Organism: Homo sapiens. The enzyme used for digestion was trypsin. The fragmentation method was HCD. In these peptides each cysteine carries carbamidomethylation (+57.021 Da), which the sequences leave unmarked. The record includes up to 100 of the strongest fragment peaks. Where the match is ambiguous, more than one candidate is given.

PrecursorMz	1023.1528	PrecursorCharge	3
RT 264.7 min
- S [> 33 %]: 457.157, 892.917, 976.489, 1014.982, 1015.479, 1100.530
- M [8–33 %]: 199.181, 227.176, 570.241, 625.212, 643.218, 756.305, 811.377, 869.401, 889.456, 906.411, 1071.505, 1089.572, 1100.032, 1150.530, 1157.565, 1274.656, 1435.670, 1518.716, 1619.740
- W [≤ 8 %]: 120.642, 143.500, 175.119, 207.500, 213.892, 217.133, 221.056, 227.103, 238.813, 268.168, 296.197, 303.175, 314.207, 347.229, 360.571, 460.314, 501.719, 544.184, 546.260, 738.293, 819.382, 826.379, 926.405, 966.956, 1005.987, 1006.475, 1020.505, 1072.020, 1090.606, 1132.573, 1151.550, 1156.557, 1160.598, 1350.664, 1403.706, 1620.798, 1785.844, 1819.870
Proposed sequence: (+42.01)-GSPEDDLIGIPFPDHSSELLSCLNEQR [0.99]
Modified residues: acetylation on the N-terminus
Precursor mass error: +4.1 ppm
Cleavages seen: 13 of 26
Protein: Zinc finger and BTB domain-containing protein 7B (ZBTB7B, O15156)
Position in protein: 2-28
Neutral mass: 3066.437 Da
Stretches of unproven order: G1-D6, P11-F12, P13-H15, S16-E18, C22-L23, N24-E25
Matched peaks: y1 175.12; int LLS-H2O 296.20; y2 303.18; int LLS 314.21; int PEDD 457.16; y4 546.26; int PEDDL 570.24; b6-H2O 625.21; b6 643.22; b7-H2O 738.29; b7 756.31; y6 819.38; b8 869.40; y15 2+ 892.92; y7 906.41; b9 926.41; y17-H2O 2+ 1005.99; y17-NH3 2+ 1006.48; y17 2+ 1014.98; y17 2+ M+1 1015.48; y18 2+ 1071.51; y19 2+ 1100.03; y19 2+ M+1 1100.53; y9 1132.57; y20 2+ 1156.56; y12 1435.67